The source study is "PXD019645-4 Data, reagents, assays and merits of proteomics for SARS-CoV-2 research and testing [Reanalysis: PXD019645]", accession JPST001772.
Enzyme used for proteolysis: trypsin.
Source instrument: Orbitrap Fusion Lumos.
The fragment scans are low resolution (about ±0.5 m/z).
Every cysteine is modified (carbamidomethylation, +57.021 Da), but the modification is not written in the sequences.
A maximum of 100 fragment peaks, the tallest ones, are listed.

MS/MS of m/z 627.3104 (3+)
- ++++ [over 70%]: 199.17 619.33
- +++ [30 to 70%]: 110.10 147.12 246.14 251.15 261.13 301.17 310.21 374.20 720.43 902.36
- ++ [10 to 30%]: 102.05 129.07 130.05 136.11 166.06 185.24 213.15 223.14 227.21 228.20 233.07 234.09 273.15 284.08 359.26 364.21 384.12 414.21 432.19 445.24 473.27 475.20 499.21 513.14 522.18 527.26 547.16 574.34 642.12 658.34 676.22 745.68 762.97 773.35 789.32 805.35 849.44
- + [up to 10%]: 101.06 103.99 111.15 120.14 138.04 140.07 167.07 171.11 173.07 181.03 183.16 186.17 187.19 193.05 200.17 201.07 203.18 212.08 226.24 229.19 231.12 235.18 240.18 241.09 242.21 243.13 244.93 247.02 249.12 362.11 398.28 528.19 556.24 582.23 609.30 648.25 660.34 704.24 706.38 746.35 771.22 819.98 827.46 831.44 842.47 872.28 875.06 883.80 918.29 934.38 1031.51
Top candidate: IIYHMDEEETPYLVK, firm, 99%
Calculated mass: 1878.9074 Da
Precursor mass error: +1.1 ppm
Intensity explained: 42%
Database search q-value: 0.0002
Neutral mass: 1878.909 Da
Assigned peaks:
147.12 y1
246.14 y2
359.26 y3
522.18 y4
619.33 y5
310.21 y5^2+
720.43 y6
849.44 y7
745.68 y12^2+
827.46 y13^2+
883.80 y14^2+
227.21 b2
527.26 b4
658.34 b5
773.35 b6
902.36 b7
1031.51 b8
129.07 y1-H2O
130.05 y1-NH3
831.44 y7-H2O
199.17 a2
103.99 immonium M
110.10 immonium H
136.11 immonium Y